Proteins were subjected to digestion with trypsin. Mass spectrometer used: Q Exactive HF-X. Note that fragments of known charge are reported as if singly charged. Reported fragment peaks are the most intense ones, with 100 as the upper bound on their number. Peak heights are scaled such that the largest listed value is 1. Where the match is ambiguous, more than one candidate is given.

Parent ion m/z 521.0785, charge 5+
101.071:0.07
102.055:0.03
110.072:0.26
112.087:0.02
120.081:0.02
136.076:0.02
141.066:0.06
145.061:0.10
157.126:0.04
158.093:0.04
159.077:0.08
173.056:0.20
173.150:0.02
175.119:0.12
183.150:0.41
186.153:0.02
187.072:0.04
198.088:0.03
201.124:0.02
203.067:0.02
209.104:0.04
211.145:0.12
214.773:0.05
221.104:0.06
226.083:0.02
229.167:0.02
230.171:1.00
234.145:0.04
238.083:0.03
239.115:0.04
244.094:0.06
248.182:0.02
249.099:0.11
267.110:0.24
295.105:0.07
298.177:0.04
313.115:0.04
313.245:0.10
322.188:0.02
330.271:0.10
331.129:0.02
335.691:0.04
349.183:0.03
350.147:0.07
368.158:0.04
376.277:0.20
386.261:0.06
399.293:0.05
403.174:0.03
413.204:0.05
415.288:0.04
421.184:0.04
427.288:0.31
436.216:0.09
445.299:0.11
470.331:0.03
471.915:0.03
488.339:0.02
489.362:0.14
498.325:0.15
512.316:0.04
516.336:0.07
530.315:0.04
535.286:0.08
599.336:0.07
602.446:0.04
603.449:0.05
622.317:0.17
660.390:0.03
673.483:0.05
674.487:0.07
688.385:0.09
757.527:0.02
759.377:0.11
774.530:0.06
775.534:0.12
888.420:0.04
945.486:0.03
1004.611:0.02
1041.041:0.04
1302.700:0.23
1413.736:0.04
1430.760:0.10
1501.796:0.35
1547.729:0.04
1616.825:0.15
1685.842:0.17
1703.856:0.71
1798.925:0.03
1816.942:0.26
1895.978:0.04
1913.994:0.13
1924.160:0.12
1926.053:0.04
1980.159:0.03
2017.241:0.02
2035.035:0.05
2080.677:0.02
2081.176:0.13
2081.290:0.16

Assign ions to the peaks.
m/z 101.071: imm(Q)
m/z 102.055: imm(E)
m/z 110.072: imm(H)
m/z 112.087: imm(R-NH3)
m/z 145.061: a2
m/z 158.093: y1-NH3
m/z 173.056: b2
m/z 175.119: y1
m/z 226.083: b3-H2O
m/z 230.171: tag ion
m/z 244.094: b3
m/z 298.177: PLS internal
m/z 313.115: b4-H2O
m/z 331.129: b4
m/z 335.691: b5-H2O++
m/z 349.183: y3
m/z 413.204: PLSD internal
m/z 436.216: y4
m/z 498.325: ASK[+229.1629]-H2O internal
m/z 516.336: ASK[+229.1629] internal
m/z 535.286: y5
m/z 622.317: y6
m/z 660.390: a5
m/z 688.385: b5
m/z 759.377: y7
m/z 888.420: y8
m/z 1302.700: y10
m/z 1413.736: y11-NH3
m/z 1430.760: y11
m/z 1501.796: y12
m/z 1616.825: y13
m/z 1685.842: y14-H2O
m/z 1703.856: y14
m/z 1798.925: y15-H2O
m/z 1816.942: y15
m/z 1895.978: y16-H2O
m/z 1913.994: y16

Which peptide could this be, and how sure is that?
* GDASK[+229.1629]PLSDAQGK[+229.1629]EHSVSSSR, probability 99%

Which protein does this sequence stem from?
Zinc finger protein 830 (ZNF830, Q96NB3), residues 178 to 198.

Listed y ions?
y1, y3, y4, y5, y6, y7, y8, y10, y11, y12, y13, y14, y15 and y16.

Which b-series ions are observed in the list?
b2, b3, b4 and b5.